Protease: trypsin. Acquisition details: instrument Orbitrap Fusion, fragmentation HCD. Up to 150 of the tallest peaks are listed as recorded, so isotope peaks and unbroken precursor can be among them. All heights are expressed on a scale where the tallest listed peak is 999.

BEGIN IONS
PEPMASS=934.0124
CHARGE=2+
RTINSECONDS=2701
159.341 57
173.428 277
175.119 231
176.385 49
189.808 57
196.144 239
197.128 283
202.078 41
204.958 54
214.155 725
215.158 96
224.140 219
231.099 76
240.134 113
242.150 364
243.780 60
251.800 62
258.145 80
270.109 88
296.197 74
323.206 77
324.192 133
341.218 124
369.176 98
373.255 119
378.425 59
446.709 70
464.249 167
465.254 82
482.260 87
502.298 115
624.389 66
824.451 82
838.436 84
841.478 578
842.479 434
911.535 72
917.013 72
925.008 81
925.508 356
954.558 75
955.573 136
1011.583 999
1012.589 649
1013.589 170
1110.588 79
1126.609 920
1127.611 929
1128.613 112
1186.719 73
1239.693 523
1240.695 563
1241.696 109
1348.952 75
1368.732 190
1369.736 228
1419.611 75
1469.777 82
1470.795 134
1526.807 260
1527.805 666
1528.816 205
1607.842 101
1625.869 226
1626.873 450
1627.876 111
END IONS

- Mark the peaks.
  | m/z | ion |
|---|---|
| 1011.583 | y9 |
| 1127.611 | y10 iso1 |
| 1126.609 | y10 |
| 214.155 | a2 |
| 1012.589 | y9 iso1 |
| 841.478 | y7 |
| 1240.695 | y11 iso1 |
| 1239.693 | y11 |
| 842.479 | y7 iso1 |
| 242.150 | b2 |
| 1526.807 | y14 |
| 175.119 | y1 |
| 1369.736 | y12 iso1 |
| 1625.869 | y15 |
| 224.140 | b2-H2O |
| 1368.732 | y12 |
| 1013.589 | y9 iso2 |
| 324.192 | b3-NH3 |
| 341.218 | b3 |
| 373.255 | y3 |
| 502.298 | y4 |
| 240.134 | int(VGT-H2O) |
| 1128.613 | y10 iso2 |
| 1241.696 | y11 iso2 |
| 215.158 | a2 iso1 |
| 482.260 | b5-NH3 |
| 838.436 | b8-H2O |
| 824.451 | y7-NH3 |
| 1469.777 | y13 |
| 925.008 | precursor-H2O²⁺ |
| 258.145 | int(VGT) |
| 323.206 | b3-H2O |
| 231.099 | int(TE) |
| 954.558 | y8 |

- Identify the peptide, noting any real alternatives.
  QIVGTELDGLPLEEVVR
Estimated probability: 0.99

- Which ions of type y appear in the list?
  y1, y3, y4, y7, y8, y9, y10, y11, y12, y13, y14 and y15.

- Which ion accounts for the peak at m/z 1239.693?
  m/z 1239.693 is labelled y11, which refers to the last 11 residues (LDGLPLEEVVR), charge 1+.

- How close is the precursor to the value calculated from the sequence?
  The calculated m/z equals 934.0122; accordingly, the error equals +0.2 ppm.

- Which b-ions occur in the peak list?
  b2 and b3.